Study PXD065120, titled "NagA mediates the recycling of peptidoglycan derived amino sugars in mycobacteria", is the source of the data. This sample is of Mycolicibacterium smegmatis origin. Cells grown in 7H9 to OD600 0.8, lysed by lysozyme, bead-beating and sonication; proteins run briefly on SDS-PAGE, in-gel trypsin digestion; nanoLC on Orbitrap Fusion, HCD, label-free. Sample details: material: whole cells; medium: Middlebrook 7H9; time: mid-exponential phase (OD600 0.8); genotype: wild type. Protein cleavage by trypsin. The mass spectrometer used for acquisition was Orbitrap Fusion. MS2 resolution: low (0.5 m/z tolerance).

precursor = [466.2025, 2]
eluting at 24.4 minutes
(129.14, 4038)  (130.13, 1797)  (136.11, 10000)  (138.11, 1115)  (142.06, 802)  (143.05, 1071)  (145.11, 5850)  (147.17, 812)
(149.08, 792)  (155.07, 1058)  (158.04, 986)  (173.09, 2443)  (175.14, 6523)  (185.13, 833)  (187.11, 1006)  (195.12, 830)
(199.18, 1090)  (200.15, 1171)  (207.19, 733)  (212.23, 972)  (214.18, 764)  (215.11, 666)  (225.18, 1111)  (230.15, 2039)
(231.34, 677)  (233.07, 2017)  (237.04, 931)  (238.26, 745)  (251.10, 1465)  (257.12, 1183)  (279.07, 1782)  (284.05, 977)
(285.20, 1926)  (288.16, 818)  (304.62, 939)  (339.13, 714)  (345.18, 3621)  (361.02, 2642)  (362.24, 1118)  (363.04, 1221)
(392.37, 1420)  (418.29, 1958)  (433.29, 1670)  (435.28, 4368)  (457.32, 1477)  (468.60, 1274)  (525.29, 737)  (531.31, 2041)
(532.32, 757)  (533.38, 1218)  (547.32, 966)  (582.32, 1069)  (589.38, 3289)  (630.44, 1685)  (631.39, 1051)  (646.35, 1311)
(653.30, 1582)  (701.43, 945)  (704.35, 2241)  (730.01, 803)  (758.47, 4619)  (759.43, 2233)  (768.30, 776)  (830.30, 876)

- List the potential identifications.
  YDAM(+15.99)PYR
Confidence: 0.99

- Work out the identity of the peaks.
  y1	175.14
y3	435.28
y4	582.32
y5	653.30
y6	768.30
b2	279.07
a2	251.10
prec-H2O²⁺	457.32

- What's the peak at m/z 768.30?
  That peak, m/z 768.30, is y6: the last 6 residues (DAMPYR), charge 1+.